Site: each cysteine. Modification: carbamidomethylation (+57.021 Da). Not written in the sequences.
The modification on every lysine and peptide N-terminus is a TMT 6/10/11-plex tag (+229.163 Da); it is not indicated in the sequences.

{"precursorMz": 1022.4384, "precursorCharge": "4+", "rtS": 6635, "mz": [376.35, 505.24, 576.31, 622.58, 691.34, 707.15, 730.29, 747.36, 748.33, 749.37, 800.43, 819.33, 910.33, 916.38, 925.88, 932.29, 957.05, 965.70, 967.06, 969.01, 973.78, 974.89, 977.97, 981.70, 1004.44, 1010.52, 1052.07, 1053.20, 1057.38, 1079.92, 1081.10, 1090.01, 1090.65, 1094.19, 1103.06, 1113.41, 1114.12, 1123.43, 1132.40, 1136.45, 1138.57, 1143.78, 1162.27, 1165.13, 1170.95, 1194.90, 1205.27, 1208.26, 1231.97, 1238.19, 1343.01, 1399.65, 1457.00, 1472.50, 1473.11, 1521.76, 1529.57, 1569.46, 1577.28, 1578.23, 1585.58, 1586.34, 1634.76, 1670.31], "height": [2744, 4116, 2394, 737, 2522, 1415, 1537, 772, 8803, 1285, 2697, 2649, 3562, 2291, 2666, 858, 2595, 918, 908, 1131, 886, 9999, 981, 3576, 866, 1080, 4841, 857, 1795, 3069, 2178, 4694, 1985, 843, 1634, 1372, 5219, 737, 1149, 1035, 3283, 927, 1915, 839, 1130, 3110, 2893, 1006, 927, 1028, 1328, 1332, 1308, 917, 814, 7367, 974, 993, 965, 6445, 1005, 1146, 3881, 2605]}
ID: unassigned
Measured neutral mass: 4085.724 Da

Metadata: Organism(s): Homo sapiens. Recorded for this sample: strain: HEK293T; material: cells; extract: phosphopeptide enrichment (Fe-NTA); fraction: 2. Peptides were generated by digestion with trypsin. MS2 spectra: CID, acquired on Orbitrap Fusion Lumos. Fragment masses are of low resolution, good to about 0.5 m/z.